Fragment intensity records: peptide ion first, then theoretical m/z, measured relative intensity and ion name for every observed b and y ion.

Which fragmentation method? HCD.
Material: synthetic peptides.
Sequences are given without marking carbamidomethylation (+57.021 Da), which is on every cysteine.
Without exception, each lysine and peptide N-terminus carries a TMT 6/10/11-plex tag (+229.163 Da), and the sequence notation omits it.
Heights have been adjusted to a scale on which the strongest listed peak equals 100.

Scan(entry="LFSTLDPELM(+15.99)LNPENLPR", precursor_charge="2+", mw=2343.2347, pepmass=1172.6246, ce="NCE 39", masses=[175.1190, 272.1717, 343.2543, 385.2558, 499.2987, 678.4024, 725.3940, 791.4865, 839.4370, 906.5134, 952.5211, 1099.5564, 1132.6088, 1245.6929, 1392.7283, 1438.7358], heights=[5, 18, 2, 5, 22, 31, 19, 13, 6, 100, 7, 1, 11, 6, 1, 7], annotation=["y1", "y2", "b1", "y3", "y4", "b4", "y6", "b5", "y7", "b6", "y8", "y9", "b8", "b9", "b10", "y12"])

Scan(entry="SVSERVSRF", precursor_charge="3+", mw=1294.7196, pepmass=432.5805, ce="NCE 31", masses=[166.0863, 254.6475, 317.2022, 322.1874, 332.6981, 394.7268, 397.2194, 409.2194, 416.2707, 440.7354, 444.2610, 487.7770, 490.2696, 503.3027, 508.2878, 565.8276, 632.3453], heights=[21, 4, 38, 9, 62, 60, 7, 76, 100, 10, 13, 36, 18, 70, 84, 2, 41], annotation=["y1", "y4^2+", "b1", "y2", "y5^2+", "b5^2+", "y6^2+", "y3", "b2", "y7^2+", "b6^2+", "b7^2+", "y8^2+", "b3", "y4", "b8^2+", "b4"])

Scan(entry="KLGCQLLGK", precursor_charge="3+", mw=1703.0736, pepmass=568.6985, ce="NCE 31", masses=[273.6943, 294.2177, 350.7597, 376.2757, 379.2704, 433.2972, 459.2858, 523.3151, 546.3813, 579.8571, 587.4281, 636.3991, 659.4653, 664.9099, 700.5121, 757.5336, 787.5239, 917.5643, 947.5546, 1004.5760, 1045.6228, 1117.6600, 1158.7069, 1271.7910], heights=[2, 12, 13, 9, 12, 73, 23, 93, 74, 100, 5, 65, 28, 8, 2, 3, 8, 3, 3, 7, 4, 5, 3, 2], annotation=["y3^2+", "b1^2+", "b2^2+", "y1", "b3^2+", "y2", "b4^2+", "b5^2+", "y3", "b6^2+", "b1", "b7^2+", "y4", "b8^2+", "b2", "b3", "y5", "b4", "y6", "y7", "b5", "y8", "b6", "b7"])

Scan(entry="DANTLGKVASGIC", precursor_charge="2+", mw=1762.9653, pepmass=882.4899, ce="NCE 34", masses=[179.0485, 292.1326, 345.1971, 349.1540, 416.2343, 436.1860, 507.2232, 530.2772, 579.8478, 606.2916, 629.3820, 631.3249, 664.9006, 708.4166, 736.9273, 744.4089, 793.4693, 801.4304, 963.5494, 1020.5709, 1133.6550, 1158.6884, 1234.7026, 1257.7567, 1328.7938, 1348.7456, 1419.7827, 1472.8473], heights=[48, 11, 92, 3, 30, 4, 3, 34, 87, 2, 66, 33, 65, 49, 100, 22, 53, 12, 5, 19, 8, 6, 5, 4, 3, 5, 7, 2], annotation=["y1", "y2", "b1", "y3", "b2", "y4", "y5", "b3", "b7^2+", "y6", "b8^2+", "b4", "b9^2+", "b10^2+", "b11^2+", "b5", "b12^2+", "b6", "y7", "y8", "y9", "b7", "y10", "b8", "b9", "y11", "y12", "b11"])

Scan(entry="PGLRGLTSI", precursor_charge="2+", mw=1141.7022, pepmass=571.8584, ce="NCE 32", masses=[132.1019, 219.1339, 320.1816, 327.2230, 355.7292, 384.2444, 412.2712, 462.7950, 497.3285, 646.3882, 653.4296, 759.4723, 816.4938, 823.5352, 924.5828, 1011.6149], heights=[29, 100, 28, 77, 19, 10, 24, 64, 31, 5, 7, 5, 14, 5, 7, 5], annotation=["y1", "y2", "y3", "b1", "b5^2+", "b2", "b6^2+", "b7^2+", "b3", "y6", "b4", "y7", "y8", "b6", "b7", "b8"])

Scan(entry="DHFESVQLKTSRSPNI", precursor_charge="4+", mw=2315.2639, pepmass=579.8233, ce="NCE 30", masses=[132.1019, 241.6317, 315.1659, 343.1976, 345.1971, 379.6872, 423.2032, 430.2296, 458.2752, 472.7374, 482.2561, 491.2980, 514.9609, 536.7667, 548.6434, 563.3229, 566.3378, 586.3307, 593.3087, 612.3456, 622.8798, 629.3245, 629.6878, 658.6985, 673.3628, 686.9091, 729.0637, 736.4434, 758.3671, 774.4105, 779.9594, 844.4807, 918.0148, 944.4675], heights=[4, 18, 34, 4, 11, 89, 59, 1, 2, 9, 87, 1, 11, 19, 2, 2, 47, 2, 4, 4, 51, 8, 2, 3, 5, 100, 13, 24, 7, 11, 80, 33, 3, 4], annotation=["y1", "b2^2+", "b3^2+", "y3", "b1", "b4^2+", "b5^2+", "y4", "y10^3+", "b6^2+", "b2", "y11^3+", "b9^3+", "b7^2+", "b10^3+", "y13^3+", "y8^2+", "y5", "b8^2+", "y14^3+", "y9^2+", "b3", "b12^3+", "b13^3+", "y6", "y10^2+", "b15^3+", "y11^2+", "b4", "y7", "y12^2+", "y13^2+", "y14^2+", "b6"])

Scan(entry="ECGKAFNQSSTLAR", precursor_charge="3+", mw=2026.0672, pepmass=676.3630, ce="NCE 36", masses=[175.1190, 246.1561, 359.2128, 460.2878, 467.2650, 502.7836, 519.2435, 547.3198, 576.3178, 633.3393, 634.3519, 697.3685, 726.4120, 740.8846, 754.9228, 762.4105, 784.4006, 834.9381, 876.4534, 891.4664, 926.9850, 1023.5218, 1094.5588], heights=[86, 9, 27, 5, 30, 41, 9, 11, 36, 45, 27, 34, 5, 23, 20, 18, 34, 100, 27, 30, 59, 23, 23], annotation=["y1", "y2", "b1", "y4", "b4^2+", "b5^2+", "b2", "y5", "b6^2+", "b7^2+", "y6", "b8^2+", "y11^2+", "b9^2+", "y12^2+", "y7", "b10^2+", "y13^2+", "y8", "b12^2+", "b13^2+", "y9", "y10"])

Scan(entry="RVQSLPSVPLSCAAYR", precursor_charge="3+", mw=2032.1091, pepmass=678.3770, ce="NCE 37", masses=[175.1190, 193.6393, 307.2028, 338.1823, 350.7188, 386.2713, 407.2608, 409.2194, 455.7872, 469.2317, 480.2565, 499.3032, 548.8375, 597.3638, 613.3983, 640.2872, 653.9059, 697.4219, 700.4304, 727.3192, 777.4372, 812.9557, 813.5144, 840.4033, 848.4743, 930.0060, 937.4560, 997.5992, 1036.5244, 1096.6676, 1123.5564, 1220.6093], heights=[19, 1, 2, 2, 13, 3, 17, 4, 15, 16, 6, 54, 18, 4, 2, 9, 3, 2, 7, 47, 1, 2, 13, 26, 1, 2, 100, 23, 5, 11, 7, 13], annotation=["y1", "b1^2+", "b3^2+", "y2", "b4^2+", "b1", "b5^2+", "y3", "b6^2+", "y8^2+", "y4", "b7^2+", "b8^2+", "b9^2+", "b3", "y5", "b10^2+", "b11^2+", "b4", "y6", "b12^2+", "b13^2+", "b5", "y7", "b14^2+", "b15^2+", "y8", "b7", "y9", "b8", "y10", "y11"])

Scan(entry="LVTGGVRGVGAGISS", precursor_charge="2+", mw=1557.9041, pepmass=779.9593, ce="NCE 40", masses=[106.0499, 193.0819, 343.2543, 442.3227, 456.7950, 485.3058, 491.2460, 534.8400, 543.3704, 563.3507, 598.8693, 600.3918, 627.3800, 647.3359, 657.4133, 683.9221, 727.4380, 756.4817, 803.4370, 959.5269, 1016.5483, 1117.5961, 1216.6644, 1253.7527], heights=[3, 16, 100, 42, 11, 5, 3, 2, 18, 4, 3, 8, 28, 2, 31, 9, 13, 21, 4, 5, 15, 28, 28, 4], annotation=["y1", "y2", "b1", "b2", "b7^2+", "b8^2+", "y6", "b9^2+", "b3", "b10^2+", "b11^2+", "b4", "b12^2+", "y8", "b5", "b13^2+", "b14^2+", "b6", "y9", "y11", "y12", "y13", "y14", "b12"])

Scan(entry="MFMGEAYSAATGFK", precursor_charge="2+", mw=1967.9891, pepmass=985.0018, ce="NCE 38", masses=[361.2107, 376.2757, 508.2791, 523.3442, 580.3656, 639.3196, 681.4133, 696.3411, 752.4504, 823.4875, 825.3837, 896.4208, 910.5195, 1059.4841, 1073.5829, 1144.6200, 1146.5161, 1217.5532, 1273.6626, 1288.5903, 1330.6841, 1389.6381, 1446.6595, 1461.7245, 1608.7930], heights=[100, 69, 75, 20, 48, 32, 38, 17, 24, 16, 47, 34, 23, 18, 11, 11, 14, 8, 3, 8, 8, 4, 1, 5, 4], annotation=["b1", "y1", "b2", "y2", "y3", "b3", "y4", "b4", "y5", "y6", "b5", "b6", "y7", "b7", "y8", "y9", "b8", "b9", "y10", "b10", "y11", "b11", "b12", "y12", "y13"])

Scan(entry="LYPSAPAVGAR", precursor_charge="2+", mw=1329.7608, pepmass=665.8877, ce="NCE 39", masses=[175.1190, 246.1561, 303.1775, 343.2543, 402.2459, 506.3176, 570.3358, 641.3729, 690.4024, 728.4050, 761.4395, 825.4577, 929.5294, 988.5211, 1028.5978], heights=[35, 2, 7, 100, 7, 52, 18, 8, 15, 12, 32, 86, 12, 35, 2], annotation=["y1", "y2", "y3", "b1", "y4", "b2", "y6", "y7", "b4", "y8", "b5", "y9", "b7", "y10", "b8"])

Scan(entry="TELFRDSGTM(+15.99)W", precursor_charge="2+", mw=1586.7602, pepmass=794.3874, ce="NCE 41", masses=[205.0972, 331.2179, 352.1326, 438.7607, 460.2605, 496.2741, 539.7902, 568.3009, 573.3445, 618.8247, 720.4130], heights=[26, 31, 3, 14, 100, 19, 3, 5, 88, 6, 49], annotation=["y1", "b1", "y2", "b5^2+", "b2", "b6^2+", "b7^2+", "b8^2+", "b3", "b9^2+", "b4"])

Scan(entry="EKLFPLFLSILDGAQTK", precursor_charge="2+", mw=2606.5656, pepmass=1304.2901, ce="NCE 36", masses=[359.2128, 376.2757, 477.3234, 605.3820, 676.4191, 716.4707, 723.9599, 733.4406, 767.4759, 824.0179, 829.5547, 848.4675, 938.0734, 961.5516, 966.5842, 976.6232, 1073.6759, 1074.6356, 1125.1873, 1161.6677, 1186.7600, 1274.7517, 1333.8284, 1421.8202, 1446.9125, 1533.9445, 1534.9042, 1631.9570, 1647.0286, 1760.1127, 1779.0254, 1875.1395], heights=[9, 33, 27, 21, 8, 39, 9, 100, 11, 3, 50, 22, 6, 22, 4, 86, 4, 9, 13, 24, 20, 12, 16, 11, 10, 7, 4, 28, 5, 3, 5, 13], annotation=["b1", "y1", "y2", "y3", "y4", "b2", "b8^2+", "y5", "b9^2+", "b10^2+", "b3", "y6", "b12^2+", "y7", "b13^2+", "b4", "b5", "y8", "y16^2+", "y9", "b6", "y10", "b7", "y11", "b8", "b9", "y12", "y13", "b10", "b11", "y14", "b12"])

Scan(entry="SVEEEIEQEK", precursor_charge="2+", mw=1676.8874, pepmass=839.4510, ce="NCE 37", masses=[317.2022, 376.2757, 416.2707, 505.3183, 545.3132, 633.3769, 674.3558, 762.4195, 803.3984, 875.5035, 916.4825, 1004.5461, 1045.5251, 1133.5887, 1173.5836, 1262.6313, 1302.6262, 1361.6997], heights=[100, 94, 48, 41, 61, 46, 54, 38, 99, 22, 34, 13, 34, 12, 15, 12, 12, 7], annotation=["b1", "y1", "b2", "y2", "b3", "y3", "b4", "y4", "b5", "y5", "b6", "y6", "b7", "y7", "b8", "y8", "b9", "y9"])